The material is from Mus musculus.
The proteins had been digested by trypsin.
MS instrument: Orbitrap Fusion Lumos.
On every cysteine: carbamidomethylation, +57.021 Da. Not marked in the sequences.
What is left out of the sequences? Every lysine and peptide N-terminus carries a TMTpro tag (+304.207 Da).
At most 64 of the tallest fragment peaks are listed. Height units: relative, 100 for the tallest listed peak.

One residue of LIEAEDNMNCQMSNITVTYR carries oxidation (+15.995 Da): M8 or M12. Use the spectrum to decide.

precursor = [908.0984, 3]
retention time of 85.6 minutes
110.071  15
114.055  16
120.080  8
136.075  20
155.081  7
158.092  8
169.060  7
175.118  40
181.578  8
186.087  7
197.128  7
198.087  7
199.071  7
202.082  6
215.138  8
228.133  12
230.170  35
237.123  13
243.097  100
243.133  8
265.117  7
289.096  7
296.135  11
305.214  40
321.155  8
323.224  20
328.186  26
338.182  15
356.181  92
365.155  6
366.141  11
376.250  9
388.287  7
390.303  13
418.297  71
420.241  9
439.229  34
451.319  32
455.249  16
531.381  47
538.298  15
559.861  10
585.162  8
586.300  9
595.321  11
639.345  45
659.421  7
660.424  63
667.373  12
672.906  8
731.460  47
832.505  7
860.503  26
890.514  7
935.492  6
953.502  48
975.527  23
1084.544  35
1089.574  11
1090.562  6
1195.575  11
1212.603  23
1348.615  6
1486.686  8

For y9 at 1084.544, y10 at 1212.603 and y12 at 1486.686, M8 gives a match and placement on M12 gives none. The residue carrying it is M8: LIEAEDNM[Oxidation]NCQMSNITVTYR.

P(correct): 99%
Peak identities:
  136.08 imm. Y
  158.09 y1-NH3
  175.12 y1
  197.13 int(IT-H2O)
  202.08 int(SN)
  215.14 int(IT)
  228.13 int(NI)
  237.12 int(TY-CO)
  243.13 int(IE)
  265.12 int(TY)
  289.10 int(CQ)
  305.21 whole tag
  321.16 y2-NH3
  338.18 y2
  390.30 a1
  418.30 b1
  439.23 y3
  531.38 b2
  538.30 y4
  639.35 y5
  660.42 b3
  731.46 b4
  832.51 a5
  860.50 b5
  935.49 y8-H2O
  953.50 y8
  975.53 b6
  1084.54 y9
  1089.57 b7
  1195.58 y10-NH3
  1212.60 y10
  1486.69 y12